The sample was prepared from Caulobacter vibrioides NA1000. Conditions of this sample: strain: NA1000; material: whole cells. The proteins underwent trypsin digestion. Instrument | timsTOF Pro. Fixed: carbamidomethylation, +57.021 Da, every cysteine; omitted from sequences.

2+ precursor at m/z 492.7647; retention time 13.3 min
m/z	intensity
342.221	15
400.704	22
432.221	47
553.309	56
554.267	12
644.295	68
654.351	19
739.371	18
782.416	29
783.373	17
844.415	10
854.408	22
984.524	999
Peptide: LARPDEGAR
Estimated probability: 99%
Mods: none; Monoisotopic mass: 983.5148 Da; Intensity explained: 94%; Bonds covered: 4 of 8; Protein: RNA polymerase sigma factor (CCNA_01721, A0A0H3C794); Residues: 181-189; Protein's organism: Caulobacter vibrioides
Ion assignments:
342.221	15	?
400.704	22	y7(2+)
432.221	47	y4
553.309	56	b5
554.267	12	?
644.295	68	y6
654.351	19	?
739.371	18	b7
782.416	29	?
783.373	17	y7-NH3
844.415	10	?
854.408	22	y8-NH3
984.524	999	precursor